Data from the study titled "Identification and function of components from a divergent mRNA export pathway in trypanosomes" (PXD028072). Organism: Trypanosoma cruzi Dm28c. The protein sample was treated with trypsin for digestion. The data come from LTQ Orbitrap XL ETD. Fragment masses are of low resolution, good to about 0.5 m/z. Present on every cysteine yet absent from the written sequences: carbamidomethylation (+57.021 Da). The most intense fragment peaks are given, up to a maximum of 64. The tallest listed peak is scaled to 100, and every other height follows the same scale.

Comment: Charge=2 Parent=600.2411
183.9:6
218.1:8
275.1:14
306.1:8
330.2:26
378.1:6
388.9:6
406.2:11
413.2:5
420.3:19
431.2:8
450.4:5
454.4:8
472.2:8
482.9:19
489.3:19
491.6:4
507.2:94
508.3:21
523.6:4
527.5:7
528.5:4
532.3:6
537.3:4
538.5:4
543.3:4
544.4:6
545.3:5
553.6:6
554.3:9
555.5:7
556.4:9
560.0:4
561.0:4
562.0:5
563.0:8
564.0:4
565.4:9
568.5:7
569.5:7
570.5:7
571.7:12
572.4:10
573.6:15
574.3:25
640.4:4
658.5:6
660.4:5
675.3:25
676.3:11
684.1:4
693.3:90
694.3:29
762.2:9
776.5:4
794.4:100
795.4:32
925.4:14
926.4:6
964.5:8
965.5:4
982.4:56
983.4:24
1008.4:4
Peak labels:
306.1,y2
420.3,y3
693.3,y5
794.4,y6
925.4,y7
982.4,y8
571.7,y9^2+
218.1,b2
275.1,b3
406.2,b4
776.5,y6-H2O
454.4,y7-H2O^2+
964.5,y8-H2O
482.9,y8-H2O^2+
1008.4,b9-NH3
378.1,a4
489.3,y4-H2O or b5-H2O
507.2,y4 or b5
675.3,b6-H2O or y5-H2O
694.3,y5 isotope
795.4,y6 isotope
926.4,y7 isotope
983.4,y8 isotope
Best match: GCGMTWSNMR
Confidence: 0.99
Elemental formula: C47H74N16O15S3
Bonds covered: 7 of 9
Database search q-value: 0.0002
Neutral mass: 1198.468 Da
Residues the ladder does not order: W6-S7, M9-R10